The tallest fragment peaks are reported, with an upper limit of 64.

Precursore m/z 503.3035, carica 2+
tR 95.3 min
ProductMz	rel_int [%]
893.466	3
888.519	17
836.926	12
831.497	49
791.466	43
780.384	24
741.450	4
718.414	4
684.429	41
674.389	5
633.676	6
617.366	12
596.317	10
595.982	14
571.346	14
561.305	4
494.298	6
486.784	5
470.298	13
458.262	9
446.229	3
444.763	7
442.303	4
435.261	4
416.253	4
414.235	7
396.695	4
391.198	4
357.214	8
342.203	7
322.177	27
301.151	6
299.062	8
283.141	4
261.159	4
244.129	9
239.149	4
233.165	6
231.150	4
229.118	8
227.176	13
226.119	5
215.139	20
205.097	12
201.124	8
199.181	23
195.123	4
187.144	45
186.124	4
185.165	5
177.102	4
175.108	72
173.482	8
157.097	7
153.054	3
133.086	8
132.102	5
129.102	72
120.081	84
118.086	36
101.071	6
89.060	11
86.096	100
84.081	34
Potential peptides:
1. TLKDLLFGV - confident, 99%
Modifications: none
Precursor mass error: +1.8 ppm
Explained intensity: 72%
Cleavages seen: 6 of 8
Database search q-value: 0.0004
From protein: Sterol regulatory element-binding protein cleavage-activating protein (SCAP, Q12770)
Protein positions: 208-216
Species: Homo sapiens
Order not fixed by the main ion series: T1-L2, K3-D4
Annotated peaks:
* 118.086 = y1 +V
* 175.108 = y2 +G
* 322.177 = y3 +F
* 435.261 = y4 +L
* 791.466 = y7 +KDL
* 215.139 = b2 +TL
* 458.262 = b4 +KD
* 571.346 = b5 +L
* 684.429 = b6 +L
* 831.497 = b7 +F
* 416.253 = b7++
* 888.519 = b8 +G
* 444.763 = b8++
* 157.097 = y2-H2O
* 187.144 = a2
* 494.298 = precursor-H2O++
* 177.102 = int(FG-CO)
* 199.181 = int(LL-CO)
* 201.124 = int(DL-CO)
* 205.097 = int(FG)
* 227.176 = int(LL)
* 229.118 = int(DL)
* 233.165 = int(LF-CO)
* 244.129 = int(KD)
* 261.159 = int(LF)
* 342.203 = int(DLL)
* 357.214 = int(LKD)
* 470.298 = int(LKDL)
* 84.081 = Imm-K-NH3
* 86.096 = Imm-L/I
* 120.081 = Imm-F

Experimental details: Species sampled: Homo sapiens. Digestion: none; peptides measured without protease treatment. These are HCD spectra acquired on Orbitrap Fusion.